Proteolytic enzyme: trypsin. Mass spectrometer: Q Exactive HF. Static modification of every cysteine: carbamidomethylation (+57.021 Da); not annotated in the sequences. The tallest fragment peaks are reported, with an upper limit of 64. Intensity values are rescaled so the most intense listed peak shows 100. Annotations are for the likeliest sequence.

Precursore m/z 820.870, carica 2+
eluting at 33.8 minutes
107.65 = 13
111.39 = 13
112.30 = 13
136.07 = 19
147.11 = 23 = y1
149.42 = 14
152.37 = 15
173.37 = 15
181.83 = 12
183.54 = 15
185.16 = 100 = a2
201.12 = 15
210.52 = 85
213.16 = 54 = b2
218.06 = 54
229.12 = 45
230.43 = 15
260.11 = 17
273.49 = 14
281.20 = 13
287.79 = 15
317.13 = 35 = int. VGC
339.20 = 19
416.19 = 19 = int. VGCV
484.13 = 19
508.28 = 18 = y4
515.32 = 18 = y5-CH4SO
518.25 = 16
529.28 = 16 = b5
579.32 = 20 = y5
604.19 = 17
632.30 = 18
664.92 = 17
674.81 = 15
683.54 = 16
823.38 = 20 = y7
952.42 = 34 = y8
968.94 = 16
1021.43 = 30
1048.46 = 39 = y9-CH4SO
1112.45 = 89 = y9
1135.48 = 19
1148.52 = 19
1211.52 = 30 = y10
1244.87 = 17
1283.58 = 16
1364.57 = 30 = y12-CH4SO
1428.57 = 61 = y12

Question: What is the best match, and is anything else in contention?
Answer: {"IVGCVCEEDATM[+15.9949]IK": 0.99}